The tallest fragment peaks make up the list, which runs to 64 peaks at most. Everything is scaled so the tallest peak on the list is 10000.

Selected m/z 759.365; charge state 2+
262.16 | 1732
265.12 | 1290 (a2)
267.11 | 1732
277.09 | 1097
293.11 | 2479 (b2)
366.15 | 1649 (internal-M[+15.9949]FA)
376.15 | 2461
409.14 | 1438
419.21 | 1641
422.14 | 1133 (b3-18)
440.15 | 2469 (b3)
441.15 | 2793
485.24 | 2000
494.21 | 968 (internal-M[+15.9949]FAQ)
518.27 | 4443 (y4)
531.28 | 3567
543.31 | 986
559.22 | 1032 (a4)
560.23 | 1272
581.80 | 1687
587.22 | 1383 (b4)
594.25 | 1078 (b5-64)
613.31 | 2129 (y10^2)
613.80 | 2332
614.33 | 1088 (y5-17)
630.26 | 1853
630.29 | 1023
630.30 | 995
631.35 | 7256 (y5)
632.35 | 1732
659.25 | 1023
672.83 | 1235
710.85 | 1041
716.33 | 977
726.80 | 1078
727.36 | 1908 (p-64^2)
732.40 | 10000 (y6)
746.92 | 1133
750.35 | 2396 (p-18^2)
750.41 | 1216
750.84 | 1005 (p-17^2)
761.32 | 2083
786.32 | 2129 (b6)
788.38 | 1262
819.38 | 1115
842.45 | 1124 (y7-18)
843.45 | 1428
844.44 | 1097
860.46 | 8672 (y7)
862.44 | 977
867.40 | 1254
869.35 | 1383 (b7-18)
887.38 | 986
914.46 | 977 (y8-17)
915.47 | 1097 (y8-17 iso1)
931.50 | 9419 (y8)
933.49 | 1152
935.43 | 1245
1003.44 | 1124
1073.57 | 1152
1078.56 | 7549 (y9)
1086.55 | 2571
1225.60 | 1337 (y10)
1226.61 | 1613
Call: YEM[+15.9949]FAQTLQQSR (99%)
Modified residues: oxidation on M3; Matched intensity: 58%; Cleavages seen: 7 of 11; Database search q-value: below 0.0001; Protein: Transitional endoplasmic reticulum ATPase (VCP, P55072); Protein positions: 755-766; Organism: Homo sapiens; Order not fixed by the main ion series: Y1-E2, Q9-R12

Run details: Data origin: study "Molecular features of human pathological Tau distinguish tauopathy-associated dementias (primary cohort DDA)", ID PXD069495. Taxon: Homo sapiens. Recorded for this sample: material: cerebral cortex; clinical group: Alzheimer disease; extract: sarkosyl-insoluble fraction. The digesting enzyme was trypsin. Tandem mass spectra were obtained on timsTOF Pro.